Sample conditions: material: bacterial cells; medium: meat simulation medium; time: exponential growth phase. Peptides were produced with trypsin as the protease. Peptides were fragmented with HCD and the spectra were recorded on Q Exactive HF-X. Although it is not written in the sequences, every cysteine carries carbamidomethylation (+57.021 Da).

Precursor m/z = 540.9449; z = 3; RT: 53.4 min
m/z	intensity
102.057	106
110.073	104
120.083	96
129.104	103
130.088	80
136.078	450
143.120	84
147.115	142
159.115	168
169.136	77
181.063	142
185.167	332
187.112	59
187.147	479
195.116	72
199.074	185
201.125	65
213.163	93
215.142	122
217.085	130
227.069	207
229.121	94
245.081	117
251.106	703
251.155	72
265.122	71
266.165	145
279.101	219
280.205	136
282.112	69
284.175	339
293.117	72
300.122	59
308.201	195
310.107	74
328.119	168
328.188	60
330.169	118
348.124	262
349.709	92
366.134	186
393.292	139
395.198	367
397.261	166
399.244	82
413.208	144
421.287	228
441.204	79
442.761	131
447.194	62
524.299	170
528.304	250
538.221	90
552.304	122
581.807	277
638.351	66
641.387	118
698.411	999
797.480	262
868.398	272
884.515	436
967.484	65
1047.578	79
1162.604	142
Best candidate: EDTIDYSVGLMLHK (very strong)
Mods: none; Formula: C71H113N17O24S; Calculated monoisotopic mass: 1619.7865 Da; Precursor mass error: +16.2 ppm; Matched intensity: 71%; Backbone bonds with an ion: 12 of 13; Precursor neutral mass: 1619.813 Da; Order not shown by the fragments: E1-D2
Peak labels:
102.057	106	a1
110.073	104	Imm-H
120.083	96	?
129.104	103	y1-H2O
130.088	80	y1-NH3
136.078	450	Imm-Y
143.120	84	?
147.115	142	y1
159.115	168	internal SV-CO
169.136	77	?
181.063	142	?
185.167	332	?
187.112	59	internal SV
187.147	479	internal TI-CO
195.116	72	?
199.074	185	?
201.125	65	internal ID-CO
213.163	93	?
215.142	122	internal TI
217.085	130	a2
227.069	207	b2-H2O
229.121	94	internal ID
245.081	117	b2
251.106	703	internal YS
251.155	72	internal LH
265.122	71	?
266.165	145	y2-H2O
279.101	219	internal DY
280.205	136	?
282.112	69	?
284.175	339	y2
293.117	72	?
300.122	59	?
308.201	195	?
310.107	74	?
328.119	168	b3-H2O
328.188	60	?
330.169	118	internal DTI
348.124	262	internal DYS-H2O
349.709	92	y6(2+)
366.134	186	internal DYS
393.292	139	?
395.198	367	?
397.261	166	y3
399.244	82	y7(2+)
413.208	144	?
421.287	228	?
441.204	79	b4-H2O
442.761	131	y8(2+)
447.194	62	?
524.299	170	y9(2+)
528.304	250	y4
538.221	90	?
552.304	122	?
581.807	277	y10(2+)
638.351	66	y11(2+)
641.387	118	y5
698.411	999	y6
797.480	262	y7
868.398	272	?
884.515	436	y8
967.484	65	?
1047.578	79	y9
1162.604	142	y10